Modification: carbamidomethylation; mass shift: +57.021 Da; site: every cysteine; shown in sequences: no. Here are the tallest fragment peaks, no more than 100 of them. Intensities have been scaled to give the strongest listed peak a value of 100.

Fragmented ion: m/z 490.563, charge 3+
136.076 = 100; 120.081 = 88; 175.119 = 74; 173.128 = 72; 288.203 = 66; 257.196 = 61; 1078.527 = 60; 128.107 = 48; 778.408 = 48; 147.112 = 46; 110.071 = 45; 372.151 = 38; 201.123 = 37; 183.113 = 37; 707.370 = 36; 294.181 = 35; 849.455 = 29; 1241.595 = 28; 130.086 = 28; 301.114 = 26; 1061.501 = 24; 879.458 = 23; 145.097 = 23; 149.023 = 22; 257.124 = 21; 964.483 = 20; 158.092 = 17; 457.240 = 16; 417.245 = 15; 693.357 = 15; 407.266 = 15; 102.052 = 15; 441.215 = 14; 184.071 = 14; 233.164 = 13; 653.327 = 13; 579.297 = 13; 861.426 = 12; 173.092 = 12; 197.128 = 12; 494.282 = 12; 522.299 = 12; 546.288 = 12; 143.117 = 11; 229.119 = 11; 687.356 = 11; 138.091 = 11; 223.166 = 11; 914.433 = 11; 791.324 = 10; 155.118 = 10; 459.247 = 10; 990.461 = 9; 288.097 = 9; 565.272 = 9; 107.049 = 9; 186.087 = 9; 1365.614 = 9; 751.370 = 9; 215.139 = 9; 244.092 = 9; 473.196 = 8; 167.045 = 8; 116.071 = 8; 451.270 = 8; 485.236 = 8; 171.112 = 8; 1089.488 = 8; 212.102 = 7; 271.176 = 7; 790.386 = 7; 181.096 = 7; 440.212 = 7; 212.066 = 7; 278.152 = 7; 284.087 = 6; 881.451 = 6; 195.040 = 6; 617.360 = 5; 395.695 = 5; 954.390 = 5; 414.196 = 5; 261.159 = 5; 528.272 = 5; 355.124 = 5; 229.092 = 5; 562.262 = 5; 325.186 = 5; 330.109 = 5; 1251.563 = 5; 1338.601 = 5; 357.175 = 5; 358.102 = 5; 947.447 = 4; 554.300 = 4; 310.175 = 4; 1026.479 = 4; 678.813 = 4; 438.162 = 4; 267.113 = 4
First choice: NNYNDRFEEIR
Confidence in the match: 0.99
Close rivals: nothing close
Modified residues: none
Formula: C62H92N20O22
Theoretical neutral mass: 1468.6695 Da
Bond coverage: 9 of 10
Organism: Schistosoma mansoni
Precursor neutral mass: 1468.667 Da
Order not shown by the fragments: none
Fragment assignments: 120.081 (imm F), 136.076 (imm Y), 158.092 (y1-NH3), 175.119 (y1), 212.066 (b2-NH3), 229.092 (b2), 271.176 (y2-NH3), 288.203 (y2), 417.245 (y3), 528.272 (y4-H2O), 546.288 (y4), 562.262 (RFEE internal), 693.357 (y5), 849.455 (y6), 964.483 (y7), 1061.501 (y8-NH3), 1078.527 (y8), 1241.595 (y9), 1338.601 (y10-NH3)
Looks chimeric with: VTAGQDIFK, 2+, precursor 489.77. Ions: 147.112 (y1), 201.123 (b2), 294.181 (y2), 407.266 (y3), 457.240 (b5), 707.370 (y6), 778.408 (y7), 879.458 (y8)

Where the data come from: The origin of the sample is Schistosoma mansoni. The sample: material: male head; time: adult, 45 days after mouse infection; sex: male. Digest: trypsin.